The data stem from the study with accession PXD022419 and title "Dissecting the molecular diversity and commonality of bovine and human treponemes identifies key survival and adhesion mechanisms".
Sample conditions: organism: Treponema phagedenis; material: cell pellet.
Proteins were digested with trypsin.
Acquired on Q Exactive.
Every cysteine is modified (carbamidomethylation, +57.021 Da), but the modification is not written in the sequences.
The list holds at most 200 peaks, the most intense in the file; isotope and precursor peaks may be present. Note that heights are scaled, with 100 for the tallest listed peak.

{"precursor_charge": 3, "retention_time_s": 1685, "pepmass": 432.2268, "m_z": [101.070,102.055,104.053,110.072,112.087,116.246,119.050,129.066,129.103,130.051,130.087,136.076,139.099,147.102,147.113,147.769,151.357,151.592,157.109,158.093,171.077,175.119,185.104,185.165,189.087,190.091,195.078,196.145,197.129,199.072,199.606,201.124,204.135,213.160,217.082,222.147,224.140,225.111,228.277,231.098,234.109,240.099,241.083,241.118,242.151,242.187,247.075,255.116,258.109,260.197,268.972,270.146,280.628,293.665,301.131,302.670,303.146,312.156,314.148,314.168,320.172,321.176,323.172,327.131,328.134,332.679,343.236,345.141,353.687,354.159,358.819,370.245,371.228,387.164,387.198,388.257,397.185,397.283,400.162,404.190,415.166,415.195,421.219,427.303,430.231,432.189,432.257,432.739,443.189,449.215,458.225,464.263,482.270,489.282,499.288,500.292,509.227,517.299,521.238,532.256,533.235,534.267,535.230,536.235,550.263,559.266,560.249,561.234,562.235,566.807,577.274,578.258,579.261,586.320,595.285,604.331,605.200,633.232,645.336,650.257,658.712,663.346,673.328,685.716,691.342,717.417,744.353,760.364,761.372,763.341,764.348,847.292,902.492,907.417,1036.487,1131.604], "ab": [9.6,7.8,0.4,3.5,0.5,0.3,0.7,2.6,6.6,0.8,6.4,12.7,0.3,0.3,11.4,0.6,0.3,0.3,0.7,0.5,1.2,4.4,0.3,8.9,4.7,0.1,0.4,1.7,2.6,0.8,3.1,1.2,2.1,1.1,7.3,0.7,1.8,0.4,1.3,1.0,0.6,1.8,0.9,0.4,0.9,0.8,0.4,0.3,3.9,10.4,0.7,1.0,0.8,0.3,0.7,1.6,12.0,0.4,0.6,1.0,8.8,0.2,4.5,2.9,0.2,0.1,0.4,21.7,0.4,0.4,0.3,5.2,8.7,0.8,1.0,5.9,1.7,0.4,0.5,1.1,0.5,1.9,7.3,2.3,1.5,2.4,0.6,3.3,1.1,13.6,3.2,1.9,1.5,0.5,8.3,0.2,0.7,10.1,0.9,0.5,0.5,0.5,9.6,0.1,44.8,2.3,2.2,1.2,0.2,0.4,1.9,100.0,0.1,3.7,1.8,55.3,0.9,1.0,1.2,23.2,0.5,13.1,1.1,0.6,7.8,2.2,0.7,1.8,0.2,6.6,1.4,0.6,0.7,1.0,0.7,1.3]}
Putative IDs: {"YREEISEQIK": "99%"}
Molecular formula: C56H91N15O20
Calculated monoisotopic mass: 1293.6565 Da
Precursor error: +1.6 ppm
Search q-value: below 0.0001
Source protein: Formate acetyltransferase (pflB, A0AAE6IX37)
Residues: 211-220
Matched peaks:
- 101.070: imm(Q)
- 102.055: imm(E)
- 112.087: imm(R-NH3)
- 129.103: y_1-H2O
- 130.087: y_1-NH3
- 136.076: imm(Y)
- 147.113: y_1
- 189.087: internal-SE-CO
- 190.091: internal-SE-CO iso1
- 199.072: internal-SE-H2O
- 201.124: internal-IS
- 217.082: internal-SE
- 225.111: b_3++
- 240.099: internal-EQ-H2O
- 242.151: internal-QI
- 242.187: y_2-H2O
- 258.109: internal-EQ
- 260.197: y_2
- 280.628: b_4-H2O++
- 293.665: y_5-H2O++
- 302.670: y_5++
- 303.146: b_2-NH3
- 320.172: b_2
- 321.176: b_2 iso1
- 327.131: internal-SEQ-H2O
- 328.134: internal-SEQ-H2O iso1
- 345.141: internal-SEQ
- 370.245: y_3-H2O
- 371.228: y_3-NH3
- 388.257: y_3
- 397.185: internal-REE-H2O
- 415.195: internal-REE
- 421.219: a_3
- 449.215: b_3
- 458.225: internal-ISEQ
- 499.288: y_4-H2O
- 500.292: y_4-H2O iso1
- 517.299: y_4
- 550.263: a_4
- 560.249: b_4-H2O
- 561.234: b_4-NH3
- 562.235: b_4-NH3 iso1
- 578.258: b_4
- 579.261: b_4 iso1
- 586.320: y_5-H2O
- 604.331: y_5
- 663.346: a_5
- 673.328: b_5-H2O
- 691.342: b_5
- 717.417: y_6
- 760.364: b_6-H2O
- 761.372: b_6-H2O iso1
- 907.417: b_7
- 1131.604: y_9